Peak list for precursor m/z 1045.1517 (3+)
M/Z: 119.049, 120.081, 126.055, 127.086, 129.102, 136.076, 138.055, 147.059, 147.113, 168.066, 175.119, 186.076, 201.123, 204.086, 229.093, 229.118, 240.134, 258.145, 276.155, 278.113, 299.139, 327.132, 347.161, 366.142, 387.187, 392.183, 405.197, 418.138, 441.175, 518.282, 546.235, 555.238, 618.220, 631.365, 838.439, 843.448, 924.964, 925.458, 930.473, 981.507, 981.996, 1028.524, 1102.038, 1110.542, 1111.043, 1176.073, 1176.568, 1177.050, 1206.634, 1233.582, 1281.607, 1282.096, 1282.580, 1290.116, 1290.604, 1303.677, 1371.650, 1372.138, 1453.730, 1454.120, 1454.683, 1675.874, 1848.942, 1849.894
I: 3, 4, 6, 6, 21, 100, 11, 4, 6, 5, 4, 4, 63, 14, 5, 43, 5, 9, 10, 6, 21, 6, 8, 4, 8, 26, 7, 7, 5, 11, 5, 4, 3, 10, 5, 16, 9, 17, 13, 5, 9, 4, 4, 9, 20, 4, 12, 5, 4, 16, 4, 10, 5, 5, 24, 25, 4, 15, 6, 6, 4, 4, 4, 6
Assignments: y1 +K (147.113); y2 +E (276.155); y3 +E (405.197); y4 +L (518.282); y5 +I (631.365); y7 +PD (843.448); y8 +S (930.473); y10 +YL (1206.634); y11 +P (1303.677); y16 2+ (924.964); y17 2+ +I (981.507); y19 2+ +EE (1110.542); y20 2+ +M (1176.073); y22 2+ +NN (1290.116); y23 2+ +Y (1371.650); b2 +DI (229.118); b3 +Y (392.183); b4 +Y (555.238); y1-H2O (129.102); y2-H2O (258.145); y3-H2O (387.187); y19-NH3 2+ (1102.038); y22-NH3 2+ (1281.607); a2 (201.123); NN internal (229.093); YN internal (278.113); YY-CO internal (299.139); YY internal (327.132); C[Propionamide]GGE internal (418.138); YYN internal (441.175); imm. Y (136.076); y16 2+ isotope (925.458); y19 2+ isotope (1111.043)
Top candidate: DIYYNNMEEIC[Propionamide]GGEKPYLSPDILEEK
Chance of being right: 0.70
Neutral mass: 3132.433 Da

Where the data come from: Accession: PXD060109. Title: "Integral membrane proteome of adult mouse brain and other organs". This sample is of Mus musculus origin. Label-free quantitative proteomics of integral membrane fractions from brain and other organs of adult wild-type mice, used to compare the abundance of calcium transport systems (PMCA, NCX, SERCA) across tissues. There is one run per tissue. Conditions of this sample: genotype: wild type; material: intestine; extract: integral membrane fraction (carbonate-extracted); time: adult. Proteins were subjected to digestion with trypsin.